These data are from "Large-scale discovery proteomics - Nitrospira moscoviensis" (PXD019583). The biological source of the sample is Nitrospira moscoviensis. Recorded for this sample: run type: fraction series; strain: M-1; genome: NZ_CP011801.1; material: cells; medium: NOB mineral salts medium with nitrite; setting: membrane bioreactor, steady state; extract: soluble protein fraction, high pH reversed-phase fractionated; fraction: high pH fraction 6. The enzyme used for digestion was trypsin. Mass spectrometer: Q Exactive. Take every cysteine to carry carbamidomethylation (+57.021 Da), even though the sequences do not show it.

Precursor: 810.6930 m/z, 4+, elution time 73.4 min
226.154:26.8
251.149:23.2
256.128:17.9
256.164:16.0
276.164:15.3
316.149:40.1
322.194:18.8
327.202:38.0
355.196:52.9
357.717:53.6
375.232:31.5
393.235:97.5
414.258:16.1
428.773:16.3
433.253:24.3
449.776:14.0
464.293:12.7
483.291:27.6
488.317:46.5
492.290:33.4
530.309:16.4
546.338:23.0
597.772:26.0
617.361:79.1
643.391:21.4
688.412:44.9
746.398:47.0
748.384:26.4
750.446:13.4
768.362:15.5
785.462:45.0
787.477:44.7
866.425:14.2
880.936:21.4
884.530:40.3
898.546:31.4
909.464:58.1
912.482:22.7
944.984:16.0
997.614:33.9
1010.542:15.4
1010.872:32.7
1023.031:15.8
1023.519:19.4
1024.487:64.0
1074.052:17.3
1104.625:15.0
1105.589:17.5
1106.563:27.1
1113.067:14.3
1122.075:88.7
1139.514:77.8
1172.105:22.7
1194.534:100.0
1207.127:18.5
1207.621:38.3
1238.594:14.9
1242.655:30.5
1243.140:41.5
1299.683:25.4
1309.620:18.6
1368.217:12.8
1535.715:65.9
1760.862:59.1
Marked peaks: 276.16 is y2 | 375.23 is y3 | 488.32 is y4 | 617.36 is y5 | 746.40 is y6 | 909.46 is y7 | 1024.49 is y8 | 1139.51 is y9 | 1238.59 is y10 | 1309.62 is y11 | 1535.72 is y13 | 768.36 is y13²⁺ | 1760.86 is y15 | 880.94 is y15²⁺ | 944.98 is y16²⁺ | 1023.03 is y18²⁺ | 1122.08 is y20²⁺ | 748.38 is y20³⁺ | 1207.13 is y22²⁺ | 1242.66 is y23²⁺ | 1010.54 is y28³⁺ | 643.39 is b6 | 322.19 is b6²⁺ | 414.26 is b8²⁺ | 898.55 is b9 | 449.78 is b9²⁺ | 997.61 is b10 | 1113.07 is y20-H2O²⁺ | 1368.22 is b26-NH3²⁺ | 226.15 is int(KP) | 251.15 is int(HL) | 256.13 is int(PTG) | 256.16 is int(LAA) | 355.20 is int(KPE) | 433.25 is int(PVVH) | 483.29 is int(PTGVK) | 530.31 is int(PPVVH) | 546.34 is int(PVVHL) | 1010.87 is y28³⁺ 13C | 1207.62 is y22²⁺ 13C
What it could be: {"LPPVVHLAAVPTGVKPKPEAVDDYEEIVTR": 0.99}
Modifications: none | Chemical formula: C148H239N37O44 | Theoretical neutral mass: 3238.7602 Da | Intensity explained: 61% | Backbone bonds with an ion: 20 of 29 | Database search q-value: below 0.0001 | Taxon: Nitrospira moscoviensis | Residues whose order the peaks leave open: L1-P2, P3-H6, P11-T12, G13-V14, P16-K17, P18-E19, T29-R30